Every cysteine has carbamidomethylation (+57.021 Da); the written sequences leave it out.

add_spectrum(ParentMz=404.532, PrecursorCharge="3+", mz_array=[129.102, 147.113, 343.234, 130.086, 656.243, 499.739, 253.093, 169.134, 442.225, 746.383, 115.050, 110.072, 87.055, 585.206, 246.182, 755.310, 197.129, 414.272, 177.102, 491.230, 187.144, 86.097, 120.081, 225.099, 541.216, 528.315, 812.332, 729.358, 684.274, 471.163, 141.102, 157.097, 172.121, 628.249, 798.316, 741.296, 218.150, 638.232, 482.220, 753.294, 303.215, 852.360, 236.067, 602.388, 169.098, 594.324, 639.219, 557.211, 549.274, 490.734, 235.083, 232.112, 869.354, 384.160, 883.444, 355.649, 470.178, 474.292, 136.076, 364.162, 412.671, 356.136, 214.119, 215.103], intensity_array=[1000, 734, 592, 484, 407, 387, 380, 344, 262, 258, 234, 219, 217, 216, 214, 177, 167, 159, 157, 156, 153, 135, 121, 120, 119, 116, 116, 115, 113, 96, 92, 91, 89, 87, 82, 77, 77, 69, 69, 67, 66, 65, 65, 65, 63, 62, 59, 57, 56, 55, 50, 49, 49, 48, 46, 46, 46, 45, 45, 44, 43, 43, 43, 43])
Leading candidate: no peptide assigned

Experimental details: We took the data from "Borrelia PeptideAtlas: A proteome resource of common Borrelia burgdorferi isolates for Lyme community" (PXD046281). The specimen is from Borreliella burgdorferi.